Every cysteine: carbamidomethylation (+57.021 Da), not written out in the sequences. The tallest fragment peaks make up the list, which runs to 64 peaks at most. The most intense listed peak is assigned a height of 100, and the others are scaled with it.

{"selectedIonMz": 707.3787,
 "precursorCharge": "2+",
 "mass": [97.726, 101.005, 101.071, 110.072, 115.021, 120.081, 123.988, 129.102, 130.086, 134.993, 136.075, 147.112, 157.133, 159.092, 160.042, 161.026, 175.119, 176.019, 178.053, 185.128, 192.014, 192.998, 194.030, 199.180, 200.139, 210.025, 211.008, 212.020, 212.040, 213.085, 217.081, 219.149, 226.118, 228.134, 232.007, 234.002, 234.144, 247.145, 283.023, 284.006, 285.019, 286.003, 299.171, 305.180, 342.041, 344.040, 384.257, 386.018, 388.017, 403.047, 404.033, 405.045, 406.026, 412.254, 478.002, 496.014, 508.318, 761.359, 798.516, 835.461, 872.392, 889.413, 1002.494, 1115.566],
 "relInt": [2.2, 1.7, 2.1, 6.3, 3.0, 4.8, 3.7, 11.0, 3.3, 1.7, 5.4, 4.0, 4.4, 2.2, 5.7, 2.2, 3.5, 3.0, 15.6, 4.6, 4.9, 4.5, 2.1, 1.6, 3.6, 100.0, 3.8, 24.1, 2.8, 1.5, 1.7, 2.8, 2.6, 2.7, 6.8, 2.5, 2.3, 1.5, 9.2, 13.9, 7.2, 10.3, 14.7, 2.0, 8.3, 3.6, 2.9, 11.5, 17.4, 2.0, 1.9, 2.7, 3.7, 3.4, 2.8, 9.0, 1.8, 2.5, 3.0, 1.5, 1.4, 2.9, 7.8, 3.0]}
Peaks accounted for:
147.112 → y1
234.144 → y2
305.180 → y3
761.359 → y7
889.413 → y8
1002.494 → y9
185.128 → b2
299.171 → b3
412.254 → b4
129.102 → y1-H2O
130.086 → y1-NH3
872.392 → y8-NH3
508.318 → b5-NH3
157.133 → a2
384.257 → a4
101.071 → immonium Q
110.072 → immonium H
Proposed peptide: ALNILQSTHMASK
Match confidence: 99%
Other candidates: none
Mods: none | Theoretical neutral mass: 1412.7446 Da | Explained intensity: 19% | Bond coverage: 8 of 12 | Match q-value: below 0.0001 | Residues the ladder does not order: A1-L2, S7-M10

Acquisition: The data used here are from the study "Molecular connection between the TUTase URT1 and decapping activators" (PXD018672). Taxonomy: Arabidopsis thaliana. Proteins were subjected to digestion with trypsin.